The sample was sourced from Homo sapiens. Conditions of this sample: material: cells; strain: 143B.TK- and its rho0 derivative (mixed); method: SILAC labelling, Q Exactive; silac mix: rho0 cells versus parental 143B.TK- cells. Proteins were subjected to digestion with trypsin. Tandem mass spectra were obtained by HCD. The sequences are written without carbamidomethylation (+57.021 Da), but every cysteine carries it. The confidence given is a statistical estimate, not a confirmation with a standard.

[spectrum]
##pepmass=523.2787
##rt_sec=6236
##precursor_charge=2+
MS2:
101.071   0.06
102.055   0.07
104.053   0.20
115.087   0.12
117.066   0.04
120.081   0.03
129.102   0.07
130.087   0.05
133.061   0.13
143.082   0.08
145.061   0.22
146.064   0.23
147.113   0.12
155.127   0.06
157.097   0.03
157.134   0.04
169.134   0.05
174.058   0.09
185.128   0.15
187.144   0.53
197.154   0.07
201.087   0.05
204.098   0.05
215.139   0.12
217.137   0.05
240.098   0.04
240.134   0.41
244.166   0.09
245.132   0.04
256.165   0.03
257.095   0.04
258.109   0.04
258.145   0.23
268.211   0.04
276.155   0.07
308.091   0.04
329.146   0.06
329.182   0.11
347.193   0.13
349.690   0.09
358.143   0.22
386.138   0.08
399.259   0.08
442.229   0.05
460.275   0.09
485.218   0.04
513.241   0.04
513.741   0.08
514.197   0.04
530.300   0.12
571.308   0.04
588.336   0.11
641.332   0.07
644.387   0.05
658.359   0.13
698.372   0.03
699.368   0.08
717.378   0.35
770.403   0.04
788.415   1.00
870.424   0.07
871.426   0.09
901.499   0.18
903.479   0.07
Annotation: 147.113 -> y1 +K; 276.155 -> y2 +E; 347.193 -> y3 +A; 460.275 -> y4 +L; 588.336 -> y5 +Q; 717.378 -> y6 +E; 788.415 -> y7 +A; 901.499 -> y8 +I; 145.061 -> b1 +(+43.01)-T; 258.145 -> b2 +I; 329.182 -> b3 +A; 699.368 -> b6 +EQL; 770.403 -> b7 +A; 129.102 -> y1-H2O; 130.087 -> y1-NH3; 571.308 -> y5-NH3; 240.134 -> b2-H2O; 117.066 -> a1; 157.134 -> internal IA-CO; 185.128 -> internal IA; 201.087 -> internal AE; 240.098 -> internal EQ-H2O; 258.109 -> internal EQ; 329.146 -> internal AEQ; 442.229 -> internal IAEQ; 101.071 -> Q immonium; 102.055 -> E immonium
Interpretation: (+43.01)-TIAEQLAEK
Probability: 99%
PTMs: carbamylation on the N-terminus | Monoisotopic mass: 1044.5451 Da | Precursor error: -2.2 ppm | Source protein: Probable ATP-dependent RNA helicase DDX46 (DDX46, Q7L014) | Location: 895-903 | Protein's organism: Homo sapiens